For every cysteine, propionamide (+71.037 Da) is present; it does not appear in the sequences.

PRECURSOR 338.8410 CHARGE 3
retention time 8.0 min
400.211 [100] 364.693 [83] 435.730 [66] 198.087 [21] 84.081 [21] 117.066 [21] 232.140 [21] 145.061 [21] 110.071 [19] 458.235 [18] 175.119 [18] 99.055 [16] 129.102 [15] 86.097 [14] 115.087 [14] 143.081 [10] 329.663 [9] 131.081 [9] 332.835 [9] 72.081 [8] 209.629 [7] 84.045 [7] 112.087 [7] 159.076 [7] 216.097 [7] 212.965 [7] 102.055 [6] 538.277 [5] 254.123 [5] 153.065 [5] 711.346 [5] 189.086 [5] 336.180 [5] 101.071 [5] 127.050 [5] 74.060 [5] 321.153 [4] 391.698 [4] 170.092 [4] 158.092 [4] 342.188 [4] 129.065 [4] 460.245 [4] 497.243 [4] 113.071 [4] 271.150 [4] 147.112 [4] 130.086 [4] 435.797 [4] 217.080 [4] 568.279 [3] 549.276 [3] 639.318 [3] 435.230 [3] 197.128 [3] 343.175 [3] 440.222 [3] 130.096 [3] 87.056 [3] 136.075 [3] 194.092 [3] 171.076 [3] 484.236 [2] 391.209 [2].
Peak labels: 84.045 (E-H2O immonium); 101.071 (internal AG-CO); 102.055 (E immonium); 112.087 (R-NH3 immonium); 115.087 (internal AA-CO); 117.066 (a2); 127.050 (b2-H2O); 129.065 (internal AG); 131.081 (internal SA-CO); 143.081 (internal AA); 145.061 (b2); 158.092 (y1-NH3); 159.076 (internal SA); 175.119 (y1); 198.087 (b3-H2O); 216.097 (b3); 232.140 (y2); 271.150 (internal GGR); 332.835 (parent-H2O+++); 336.180 (y6++); 342.188 (internal AGGR); 343.175 (y3-H2O); 364.693 (y7++); 391.209 (y8-H2O++); 391.698 (y8-NH3++); 400.211 (y8++); 435.730 (y9++); 440.222 (y4-H2O); 458.235 (y4); 711.346 (y7-NH3)
Call: GSAAGGRPEGR, probability 0.99
PTMs: none
Theoretical neutral mass: 1013.5003 Da
Precursor error: +0.9 ppm
Matched intensity: 70%
Backbone bonds with an ion: 7 of 10
Protein match: ATP-binding cassette sub-family C member 6 (ABCC6, G5E626)
Location: 877-887
Neutral mass: 1013.501 Da

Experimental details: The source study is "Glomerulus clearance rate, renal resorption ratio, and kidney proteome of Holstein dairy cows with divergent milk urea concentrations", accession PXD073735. Species sampled: Bos taurus. Recorded for this sample: strain: German Holstein; material: kidney cortex and medulla; medium: total mixed ration, 15% crude protein. Protease: trypsin. The mass spectrometer used for acquisition was Q Exactive HF.